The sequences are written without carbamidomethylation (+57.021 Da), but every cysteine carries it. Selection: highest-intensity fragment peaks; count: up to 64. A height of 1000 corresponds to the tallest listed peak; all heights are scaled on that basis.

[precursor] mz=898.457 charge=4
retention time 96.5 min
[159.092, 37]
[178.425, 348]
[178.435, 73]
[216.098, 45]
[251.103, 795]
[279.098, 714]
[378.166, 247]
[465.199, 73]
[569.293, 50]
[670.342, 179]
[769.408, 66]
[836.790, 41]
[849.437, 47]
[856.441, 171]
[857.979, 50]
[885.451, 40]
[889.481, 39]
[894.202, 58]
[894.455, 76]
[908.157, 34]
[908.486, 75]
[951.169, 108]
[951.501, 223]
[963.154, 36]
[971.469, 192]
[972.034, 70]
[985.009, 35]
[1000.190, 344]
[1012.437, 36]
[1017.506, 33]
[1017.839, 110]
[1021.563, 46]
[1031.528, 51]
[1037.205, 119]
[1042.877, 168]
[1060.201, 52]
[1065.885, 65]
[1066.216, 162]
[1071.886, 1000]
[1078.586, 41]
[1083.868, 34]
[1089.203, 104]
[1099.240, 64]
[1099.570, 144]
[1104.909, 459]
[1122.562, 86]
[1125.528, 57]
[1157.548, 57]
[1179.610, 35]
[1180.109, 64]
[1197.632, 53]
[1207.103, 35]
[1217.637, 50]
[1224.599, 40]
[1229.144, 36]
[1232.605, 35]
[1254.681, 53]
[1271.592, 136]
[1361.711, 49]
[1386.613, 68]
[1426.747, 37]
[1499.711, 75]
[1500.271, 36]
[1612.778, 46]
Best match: DYVSQFEGSALGKQLNLKLLDNWDSVTSTFSK 99%
Elemental formula: C161H248N40O53
Calculated mass: 3589.7940 Da
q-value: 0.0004
Protein: Apolipoprotein A-I (APOA1, P02647)
Location: 52-83
Taxon: Homo sapiens
Peaks accounted for: y5 = 569.293, y6 = 670.342, y7 = 769.408, y8 = 856.441, y9 = 971.469, y10 = 1157.548, y11 = 1271.592, y12 = 1386.613, y13 = 1499.711, y14 = 1612.778, y21 2+ = 1197.632, y25 3+ = 908.157, y26 3+ = 951.169, y27 3+ = 1000.190, y28 3+ = 1042.877, y29 3+ = 1071.886, y30 3+ = 1104.909, b2 = 279.098, b3 = 378.166, b4 = 465.199, b22 2+ = 1217.637, a2 = 251.103, precursor-NH3 4+ = 894.202, internal-SQ = 216.098, imm W = 159.092, precursor-NH3 4+ isotope = 894.455, y25 3+ isotope = 908.486, y26 3+ isotope = 951.501

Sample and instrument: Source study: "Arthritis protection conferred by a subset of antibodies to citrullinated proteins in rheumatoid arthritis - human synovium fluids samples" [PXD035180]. Sample origin: Homo sapiens. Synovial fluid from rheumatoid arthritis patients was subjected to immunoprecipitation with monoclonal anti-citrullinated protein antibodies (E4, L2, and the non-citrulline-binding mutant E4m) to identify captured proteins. Conditions of this sample: material: synovial fluid, immunoprecipitated; clinical group: rheumatoid arthritis. Protease for the digest: trypsin. Precursors were fragmented using HCD; instrument: Orbitrap Fusion Lumos.